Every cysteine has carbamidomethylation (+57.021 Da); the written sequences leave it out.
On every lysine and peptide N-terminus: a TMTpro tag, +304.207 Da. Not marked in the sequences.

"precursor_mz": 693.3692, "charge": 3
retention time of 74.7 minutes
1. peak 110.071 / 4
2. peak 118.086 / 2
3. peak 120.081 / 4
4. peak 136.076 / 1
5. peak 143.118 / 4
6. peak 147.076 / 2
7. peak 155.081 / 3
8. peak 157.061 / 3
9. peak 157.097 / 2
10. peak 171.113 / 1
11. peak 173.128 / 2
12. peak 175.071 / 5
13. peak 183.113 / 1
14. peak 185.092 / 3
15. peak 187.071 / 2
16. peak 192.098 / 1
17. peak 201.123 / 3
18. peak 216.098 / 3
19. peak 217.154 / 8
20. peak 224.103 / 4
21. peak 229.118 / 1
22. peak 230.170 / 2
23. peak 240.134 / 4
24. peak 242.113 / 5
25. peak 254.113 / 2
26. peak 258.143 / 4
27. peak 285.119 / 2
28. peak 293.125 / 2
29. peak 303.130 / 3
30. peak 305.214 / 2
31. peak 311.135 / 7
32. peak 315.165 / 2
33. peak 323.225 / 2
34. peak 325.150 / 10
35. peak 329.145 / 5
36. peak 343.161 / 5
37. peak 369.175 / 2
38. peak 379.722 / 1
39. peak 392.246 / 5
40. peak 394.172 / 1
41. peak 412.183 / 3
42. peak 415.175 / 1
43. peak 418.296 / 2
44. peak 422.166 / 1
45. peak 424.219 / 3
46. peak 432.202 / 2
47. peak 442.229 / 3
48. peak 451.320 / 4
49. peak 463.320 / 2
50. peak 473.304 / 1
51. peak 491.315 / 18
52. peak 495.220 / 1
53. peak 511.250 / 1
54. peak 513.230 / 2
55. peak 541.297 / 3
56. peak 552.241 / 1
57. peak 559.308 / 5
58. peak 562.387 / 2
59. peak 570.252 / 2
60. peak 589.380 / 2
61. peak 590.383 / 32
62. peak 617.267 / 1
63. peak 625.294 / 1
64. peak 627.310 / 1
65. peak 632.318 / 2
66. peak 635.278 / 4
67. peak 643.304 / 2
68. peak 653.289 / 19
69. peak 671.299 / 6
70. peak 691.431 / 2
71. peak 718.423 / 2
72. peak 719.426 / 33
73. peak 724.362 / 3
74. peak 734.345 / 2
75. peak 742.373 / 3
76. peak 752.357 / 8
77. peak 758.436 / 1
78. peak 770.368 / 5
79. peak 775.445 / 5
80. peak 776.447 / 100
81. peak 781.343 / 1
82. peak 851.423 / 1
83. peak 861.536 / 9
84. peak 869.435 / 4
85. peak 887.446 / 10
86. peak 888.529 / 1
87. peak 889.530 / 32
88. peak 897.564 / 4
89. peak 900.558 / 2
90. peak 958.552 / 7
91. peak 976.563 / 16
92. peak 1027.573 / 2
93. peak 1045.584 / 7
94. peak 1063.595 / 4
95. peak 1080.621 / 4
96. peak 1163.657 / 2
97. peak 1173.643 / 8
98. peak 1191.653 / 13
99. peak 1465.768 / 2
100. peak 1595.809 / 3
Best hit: SVVEGISSQPGSSPSGTVV
Conf.: 99%
Mods: only the fixed ones; Chemical formula: C82[13C]7H149N21[15N]2O33; Precursor error: -0.3 ppm; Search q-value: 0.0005; Precursor neutral mass: 2077.086 Da; Residues whose order the peaks leave open: P10-S13, P14-T17
Fragment ions: b5 at 776.45, b4 at 719.43, b6 at 889.53, b3 at 590.38, b2 at 491.32, b7 at 976.56, b9 at 1191.65, y10 at 887.45, a6 at 861.54, b9-H2O at 1173.64, y2 at 217.15, b8-H2O at 1045.58, b7-H2O at 958.55, y6 at 559.31, int. PGS at 242.11, b1 at 392.25, int. PSGT at 343.16, int. PGSS at 329.15, int. SS at 175.07, int. PGS-H2O at 224.10, int. GIS-H2O at 240.13, int. GIS at 258.14, int. GI-CO at 143.12, y10-H2O at 869.44, b8 at 1063.60, int. SP at 185.09, int. IS at 201.12, int. SQ at 216.10, int. SSQ at 303.13, int. SS-H2O at 157.06, int. PG at 155.08, int. PSGTV at 442.23, y6-H2O at 541.30, int. IS-CO at 173.13, a9 at 1163.66, y1 at 118.09, intact tag at 305.21, int. SS-CO at 147.08, int. SSQ-H2O at 285.12, a2 at 463.32, int. EG at 187.07, int. SP-CO at 157.10, a3 at 562.39, a4 at 691.43, int. PGSSPS at 513.23, int. GI at 171.11, b2-H2O at 473.30, b5-H2O at 758.44, int. IS-H2O at 183.11, int. VE at 229.12

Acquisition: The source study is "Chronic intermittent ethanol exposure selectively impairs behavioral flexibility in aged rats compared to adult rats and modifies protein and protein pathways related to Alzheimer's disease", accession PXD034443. Sample source (organism): Rattus norvegicus. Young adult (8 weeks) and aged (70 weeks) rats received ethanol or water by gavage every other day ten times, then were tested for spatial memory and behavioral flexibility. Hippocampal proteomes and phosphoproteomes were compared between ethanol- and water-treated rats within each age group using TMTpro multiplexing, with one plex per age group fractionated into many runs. Conditions of this sample: material: hippocampus; time: young adult (8 weeks old at start); tmt mix: ethanol gavage and water gavage rats; fraction: 20. Digestion: trypsin. Tandem mass spectra were obtained on Q Exactive HF.